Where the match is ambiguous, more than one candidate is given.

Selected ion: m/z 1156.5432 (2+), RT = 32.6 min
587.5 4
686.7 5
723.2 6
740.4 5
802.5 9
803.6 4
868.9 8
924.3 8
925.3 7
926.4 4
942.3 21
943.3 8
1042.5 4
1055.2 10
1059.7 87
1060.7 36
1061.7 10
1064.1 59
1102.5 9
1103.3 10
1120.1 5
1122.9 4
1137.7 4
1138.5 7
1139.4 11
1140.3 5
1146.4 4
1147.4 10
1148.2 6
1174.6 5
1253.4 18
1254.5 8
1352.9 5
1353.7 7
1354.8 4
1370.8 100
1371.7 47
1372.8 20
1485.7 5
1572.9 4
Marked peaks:
y5	587.5
b6-NH3	723.2
b6	740.4
y7	802.5
y7 isotope	803.6
b8-H2O	924.3
b8	942.3
b8 isotope	943.3
y10-NH3	1042.5
y10	1059.7
y10 isotope	1060.7
b10	1138.5
prec-H2O++	1147.4
y11	1174.6
b11	1253.4
b11 isotope	1254.5
y13-H2O	1352.9
y13-NH3	1353.7
y13-NH3 isotope	1354.8
y13	1370.8
y13 isotope	1371.7
y14	1485.7
y15	1572.9
Ranking:
* ADNFEYSDPVDGSISKNQGLR	0.90
Modifications: none
Elemental formula: C98H150N28O37
Calculated monoisotopic mass: 2311.0717 Da
Precursor mass error: +0.1 ppm
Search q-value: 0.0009
Observed mass: 2311.072 Da

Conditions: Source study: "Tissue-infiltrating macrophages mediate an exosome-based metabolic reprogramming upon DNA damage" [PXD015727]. The sample was sourced from Mus musculus. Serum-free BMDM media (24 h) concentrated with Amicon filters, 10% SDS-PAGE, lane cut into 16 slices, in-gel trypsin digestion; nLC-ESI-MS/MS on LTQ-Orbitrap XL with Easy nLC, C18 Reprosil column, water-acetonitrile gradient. Recorded for this sample: run type: fraction series; material: bone marrow-derived macrophage conditioned medium; medium: serum-free medium; time: 24 hours culture; extract: SDS-PAGE gel slices, in-gel trypsin digest. Proteins were digested with trypsin. Fragments were measured at unit resolution, so match them within 0.5 m/z.